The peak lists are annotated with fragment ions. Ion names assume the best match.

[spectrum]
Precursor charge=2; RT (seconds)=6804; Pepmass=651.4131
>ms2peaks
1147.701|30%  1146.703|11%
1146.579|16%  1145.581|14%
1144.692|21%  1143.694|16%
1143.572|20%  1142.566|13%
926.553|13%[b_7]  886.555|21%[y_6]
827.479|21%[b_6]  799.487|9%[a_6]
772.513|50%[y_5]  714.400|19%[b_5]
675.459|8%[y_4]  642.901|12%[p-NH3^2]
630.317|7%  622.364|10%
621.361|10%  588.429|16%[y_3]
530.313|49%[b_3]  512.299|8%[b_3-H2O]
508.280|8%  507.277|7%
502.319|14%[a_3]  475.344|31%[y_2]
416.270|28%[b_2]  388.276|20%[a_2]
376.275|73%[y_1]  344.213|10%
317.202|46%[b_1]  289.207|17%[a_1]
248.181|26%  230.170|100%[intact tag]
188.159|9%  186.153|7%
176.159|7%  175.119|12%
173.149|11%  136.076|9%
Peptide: [+229.1629]-SVNPSLVK[+229.1629] (very high, 99%)
Mods: a TMT 6/10/11-plex tag on the N-terminus and a TMT 6/10/11-plex tag on K8; Theoretical neutral mass: 1300.8120 Da; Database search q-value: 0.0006; Protein match: Latent-transforming growth factor beta-binding protein 2 (LTBP2, Q14767); Residues: 468-475; Organism: Homo sapiens; Observed mass: 1300.812 Da

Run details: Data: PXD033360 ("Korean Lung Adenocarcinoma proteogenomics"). Species sampled: Homo sapiens. Conditions of this sample: material: lung tissue; clinical group: never-smoker lung adenocarcinoma without EGFR or ALK alteration; extract: tryptic peptides, high-pH reversed-phase fraction, global proteome; fraction: 10. Proteins were digested with trypsin. Acquired on Q Exactive with HCD.